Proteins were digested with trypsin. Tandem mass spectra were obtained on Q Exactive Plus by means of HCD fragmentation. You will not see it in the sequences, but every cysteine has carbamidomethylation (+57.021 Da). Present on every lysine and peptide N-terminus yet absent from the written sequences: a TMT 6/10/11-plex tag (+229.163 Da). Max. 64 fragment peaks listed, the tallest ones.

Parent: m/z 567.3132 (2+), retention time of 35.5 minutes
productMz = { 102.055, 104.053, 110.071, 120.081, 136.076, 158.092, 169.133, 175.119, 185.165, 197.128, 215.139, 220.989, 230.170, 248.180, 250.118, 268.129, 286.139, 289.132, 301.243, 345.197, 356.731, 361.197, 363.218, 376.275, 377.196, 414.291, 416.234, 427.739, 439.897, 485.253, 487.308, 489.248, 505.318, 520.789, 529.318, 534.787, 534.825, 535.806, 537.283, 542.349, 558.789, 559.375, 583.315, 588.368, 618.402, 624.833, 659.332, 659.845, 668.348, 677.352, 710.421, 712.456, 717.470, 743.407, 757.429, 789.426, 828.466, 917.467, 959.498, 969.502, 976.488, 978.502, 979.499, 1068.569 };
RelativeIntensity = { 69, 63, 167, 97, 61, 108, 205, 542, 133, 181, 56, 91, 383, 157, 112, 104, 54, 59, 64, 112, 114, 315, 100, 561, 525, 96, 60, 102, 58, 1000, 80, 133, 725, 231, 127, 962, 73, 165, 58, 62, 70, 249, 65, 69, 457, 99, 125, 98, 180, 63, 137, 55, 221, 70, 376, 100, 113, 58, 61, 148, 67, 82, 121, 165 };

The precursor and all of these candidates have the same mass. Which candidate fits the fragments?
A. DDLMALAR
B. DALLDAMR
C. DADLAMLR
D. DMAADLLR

Choice B, DALLDAMR. Counting the matched b and y ions gives 4 for A, 9 for B, 5 for C and 4 for D.

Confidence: high, 99%
Peak assignments:
- y1 +R, 175.119
- y3 +AM, 377.196
- y7, 789.426
- b1 +D, 345.197
- b2 +A, 416.234
- b3 +L, 529.318
- b5 +LD, 757.429
- b6 +A, 828.466
- b7 +M, 959.498
- y1-NH3, 158.092
- y2-NH3, 289.132
- Imm-M, 104.053
- tag ion, 230.170